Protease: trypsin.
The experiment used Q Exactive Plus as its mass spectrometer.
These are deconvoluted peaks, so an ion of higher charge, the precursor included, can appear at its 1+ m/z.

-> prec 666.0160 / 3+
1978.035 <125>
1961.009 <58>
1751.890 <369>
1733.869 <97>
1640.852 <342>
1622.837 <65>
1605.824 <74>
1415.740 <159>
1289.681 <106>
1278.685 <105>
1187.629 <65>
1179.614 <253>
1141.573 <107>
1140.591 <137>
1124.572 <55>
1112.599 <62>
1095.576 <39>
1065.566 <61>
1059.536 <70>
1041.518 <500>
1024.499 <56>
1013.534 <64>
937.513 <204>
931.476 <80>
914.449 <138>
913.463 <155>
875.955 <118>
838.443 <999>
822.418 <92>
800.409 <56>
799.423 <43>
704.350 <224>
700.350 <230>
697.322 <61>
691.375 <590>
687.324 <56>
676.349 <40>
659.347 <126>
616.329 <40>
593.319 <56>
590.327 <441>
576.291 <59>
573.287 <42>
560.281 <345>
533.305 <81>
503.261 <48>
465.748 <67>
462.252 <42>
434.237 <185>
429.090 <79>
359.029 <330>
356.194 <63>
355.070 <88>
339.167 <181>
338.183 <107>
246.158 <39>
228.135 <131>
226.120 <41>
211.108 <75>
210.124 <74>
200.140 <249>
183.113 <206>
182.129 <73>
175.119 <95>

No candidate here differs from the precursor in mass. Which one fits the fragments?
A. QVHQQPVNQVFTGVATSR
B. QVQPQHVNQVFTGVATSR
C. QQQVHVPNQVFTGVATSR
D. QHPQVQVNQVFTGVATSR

Option B: QVQPQHVNQVFTGVATSR. Counting the matched b and y ions gives 13 for A, 16 for B, 11 for C and 12 for D.

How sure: 0.99
Assigned peaks:
175.119: y1+
200.140: a2+
210.124: b2-H2O+
211.108: b2-NH3+
226.120: int QP
228.135: b2+
338.183: b3-H2O+
339.167: b3-NH3+
356.194: b3+
434.237: y4+
533.305: y5+
576.291: int PQHVN
590.327: y6+
691.375: y7+
700.350: b6-H2O+
704.350: int PQHVNQ
799.423: b7-H2O+
800.409: b7-NH3+
838.443: y8+
875.955: y16-H2O++
913.463: b8-H2O+
914.449: b8-NH3+
931.476: b8+
937.513: y9+
1041.518: b9-H2O+
1059.536: b9+
1065.566: y10+
1140.591: b10-H2O+
1141.573: b10-NH3+
1179.614: y11+
1278.685: y12+
1415.740: y13+
1622.837: y15-H2O+
1640.852: y15+
1751.890: y16-NH3+